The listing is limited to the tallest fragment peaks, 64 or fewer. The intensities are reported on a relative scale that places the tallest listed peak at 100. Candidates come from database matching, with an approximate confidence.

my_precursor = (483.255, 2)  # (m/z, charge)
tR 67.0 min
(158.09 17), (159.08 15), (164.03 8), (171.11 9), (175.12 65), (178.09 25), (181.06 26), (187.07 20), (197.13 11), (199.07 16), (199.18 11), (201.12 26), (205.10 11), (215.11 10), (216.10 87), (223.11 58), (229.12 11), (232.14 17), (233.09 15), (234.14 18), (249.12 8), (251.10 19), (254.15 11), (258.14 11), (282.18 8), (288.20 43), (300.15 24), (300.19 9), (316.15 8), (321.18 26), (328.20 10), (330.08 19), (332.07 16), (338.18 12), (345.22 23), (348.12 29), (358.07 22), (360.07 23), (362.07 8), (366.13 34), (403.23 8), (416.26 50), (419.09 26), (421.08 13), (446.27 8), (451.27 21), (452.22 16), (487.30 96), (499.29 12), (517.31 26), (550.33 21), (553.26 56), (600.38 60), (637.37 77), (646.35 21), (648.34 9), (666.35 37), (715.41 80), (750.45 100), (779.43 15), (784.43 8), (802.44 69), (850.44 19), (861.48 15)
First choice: YSDLAALGR
Match confidence: very high, 99%
Formula: C42H68N12O14; Theoretical neutral mass: 964.4978 Da; Intensity explained: 41%; Backbone bonds with an ion: 8 of 8; Protein match: Peptide synthase (SPO2712, Q5LPY4); Position in protein: 184-192
Interpreted peaks: 175.12 y1; 232.14 y2; 345.22 y3; 416.26 y4; 487.30 y5; 600.38 y6; 715.41 y7; 802.44 y8; 251.10 b2; 366.13 b3; 158.09 y1-NH3; 215.11 y2-NH3; 328.20 y3-NH3; 784.43 y8-H2O; 233.09 b2-H2O; 348.12 b3-H2O; 223.11 a2; 300.15 internal-DLA; 316.15 internal-SDL
Apparently also in the isolation window: SQLSVIYR/2 at m/z 483.27, with 216.10 b2; 338.18 y2; 451.27 y3; 550.33 y4; 637.37 y5; 750.45 y6

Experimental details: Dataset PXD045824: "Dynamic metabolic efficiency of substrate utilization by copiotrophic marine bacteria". The study's record names Alteromonas macleodii and Ruegeria pomeroyi DSS-3. Conditions of this sample: strain: DSS-3; material: cells; medium: acetate. The digestion used trypsin. The measurements were made on Orbitrap Fusion.